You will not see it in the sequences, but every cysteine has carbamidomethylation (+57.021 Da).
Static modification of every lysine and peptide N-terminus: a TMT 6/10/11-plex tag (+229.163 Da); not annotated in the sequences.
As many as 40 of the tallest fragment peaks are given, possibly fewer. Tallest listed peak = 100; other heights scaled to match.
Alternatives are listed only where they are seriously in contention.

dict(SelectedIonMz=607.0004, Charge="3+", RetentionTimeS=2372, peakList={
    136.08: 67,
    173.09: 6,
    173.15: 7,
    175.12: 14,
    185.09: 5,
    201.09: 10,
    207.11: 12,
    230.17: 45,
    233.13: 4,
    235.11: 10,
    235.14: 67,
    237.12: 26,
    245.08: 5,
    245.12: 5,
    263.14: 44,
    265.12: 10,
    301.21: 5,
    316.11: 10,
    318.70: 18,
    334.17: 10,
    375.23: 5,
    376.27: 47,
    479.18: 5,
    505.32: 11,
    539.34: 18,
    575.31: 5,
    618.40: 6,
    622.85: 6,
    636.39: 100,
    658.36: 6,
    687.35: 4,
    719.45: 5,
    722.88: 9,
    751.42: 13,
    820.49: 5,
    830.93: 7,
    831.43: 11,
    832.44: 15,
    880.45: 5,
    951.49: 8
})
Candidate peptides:
1. AQEEAKEAELSR | 90%
Formula: C71[13C]8H133N19[15N]2O27 | Calculated monoisotopic mass: 1817.9889 Da | Mass error: -5.2 ppm | Matched intensity: 15% | Bond coverage: 6 of 11 | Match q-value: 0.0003 | Precursor neutral mass: 1817.979 Da
Explained peaks: 175.12 -> y1, 230.17 -> whole tag, 245.12 -> y2-NH3, 301.21 -> b1, 375.23 -> y3, 575.31 -> y5, 622.85 -> b7++, 658.36 -> b8++, 687.35 -> b4, 722.88 -> b9++

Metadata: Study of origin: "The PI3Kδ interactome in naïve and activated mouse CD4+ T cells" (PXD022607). Sample source (organism): Mus musculus. Sample details: material: CD4+ T cell blasts; extract: streptavidin affinity purification; mixed: p110δ-AviTag vs control pull-down, unstimulated vs TCR-stimulated. Digest: trypsin. MS/MS on Q Exactive Plus, fragmentation by HCD.